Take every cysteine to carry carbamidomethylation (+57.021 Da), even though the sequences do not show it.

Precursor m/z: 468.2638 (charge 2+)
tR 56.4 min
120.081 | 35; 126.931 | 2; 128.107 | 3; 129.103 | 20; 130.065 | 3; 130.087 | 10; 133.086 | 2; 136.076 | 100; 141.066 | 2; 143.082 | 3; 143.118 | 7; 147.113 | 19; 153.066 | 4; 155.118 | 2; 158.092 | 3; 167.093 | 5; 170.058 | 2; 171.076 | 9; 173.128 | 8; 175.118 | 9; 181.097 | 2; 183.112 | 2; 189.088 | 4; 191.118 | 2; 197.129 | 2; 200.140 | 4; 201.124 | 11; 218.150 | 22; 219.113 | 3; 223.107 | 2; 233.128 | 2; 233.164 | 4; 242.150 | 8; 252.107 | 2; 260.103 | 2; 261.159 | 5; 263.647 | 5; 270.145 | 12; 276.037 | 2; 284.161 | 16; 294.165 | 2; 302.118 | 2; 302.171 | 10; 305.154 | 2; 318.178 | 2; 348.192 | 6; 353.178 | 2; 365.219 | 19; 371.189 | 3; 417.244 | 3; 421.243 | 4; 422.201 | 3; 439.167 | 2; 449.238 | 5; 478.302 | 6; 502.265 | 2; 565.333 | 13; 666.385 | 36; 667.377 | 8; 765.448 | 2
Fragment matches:
* 120.081 = Imm-F
* 129.103 = y1-H2O
* 130.087 = y1-NH3
* 143.082 = a2
* 147.113 = y1
* 153.066 = b2-H2O
* 171.076 = b2
* 189.088 = internal TS
* 191.118 = internal FA-CO
* 200.140 = y2-H2O
* 201.124 = y2-NH3
* 218.150 = y2
* 219.113 = internal FA
* 233.164 = internal LF-CO
* 242.150 = a3
* 261.159 = internal LF
* 270.145 = b3
* 284.161 = internal TSL-H2O
* 302.171 = internal TSL
* 348.192 = y3-NH3
* 353.178 = b4-H2O
* 365.219 = y3
* 371.189 = b4
* 449.238 = internal TSLF
* 478.302 = y4
* 565.333 = y5
* 666.385 = y6
* 765.448 = y7
Assignment: (+27.99)-AAVTSLFAK
ID confidence: 90%
Precursor mass error: +0.7 ppm | Explained intensity: 59% | Backbone bonds with an ion: 7 of 8 | Protein: Hemoglobin fetal subunit beta (P02081) | Measured neutral mass: 934.513 Da

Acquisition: Biological source: Megalocytivirus sp. Experimental condition: strain: FD201807; material: supernatant of virus-infected cells; genome: OQ475017. Digest: trypsin. Precursors were fragmented using HCD; instrument: Q Exactive HF.